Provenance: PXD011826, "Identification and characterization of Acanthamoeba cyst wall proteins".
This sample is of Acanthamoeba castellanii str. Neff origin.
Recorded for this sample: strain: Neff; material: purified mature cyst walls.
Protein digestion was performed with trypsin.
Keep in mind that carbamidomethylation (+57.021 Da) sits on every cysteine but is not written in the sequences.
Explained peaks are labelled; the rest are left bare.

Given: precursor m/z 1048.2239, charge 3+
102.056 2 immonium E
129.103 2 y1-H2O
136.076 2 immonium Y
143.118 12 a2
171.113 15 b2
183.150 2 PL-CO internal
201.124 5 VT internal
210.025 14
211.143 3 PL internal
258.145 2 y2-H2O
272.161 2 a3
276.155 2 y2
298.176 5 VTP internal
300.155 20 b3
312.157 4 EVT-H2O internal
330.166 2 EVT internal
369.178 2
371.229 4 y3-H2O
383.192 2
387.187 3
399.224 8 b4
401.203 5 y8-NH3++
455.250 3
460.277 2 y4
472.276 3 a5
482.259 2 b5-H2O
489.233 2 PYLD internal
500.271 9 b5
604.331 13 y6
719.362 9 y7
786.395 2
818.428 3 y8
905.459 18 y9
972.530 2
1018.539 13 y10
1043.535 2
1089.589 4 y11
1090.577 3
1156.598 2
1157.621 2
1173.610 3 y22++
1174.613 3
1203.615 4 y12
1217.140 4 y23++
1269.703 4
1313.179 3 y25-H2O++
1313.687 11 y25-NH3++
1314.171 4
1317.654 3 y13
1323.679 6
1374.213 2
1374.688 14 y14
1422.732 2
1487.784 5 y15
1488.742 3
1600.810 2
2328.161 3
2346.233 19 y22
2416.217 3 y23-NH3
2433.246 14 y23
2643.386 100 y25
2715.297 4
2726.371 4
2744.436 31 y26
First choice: GIEVTPLSPYLDKELLGNNALSVDGSAIEK - very high, 99%
Mass error: +1.7 ppm | Explained intensity: 84% | Cleavages seen: 18 of 29 | Source protein: NAD-dependent epimerase/dehydratase domain-containing protein (ACA1_208450, L8GYD3) | Position in protein: 302-331 | Taxon: Acanthamoeba castellanii | Neutral mass: 3141.650 Da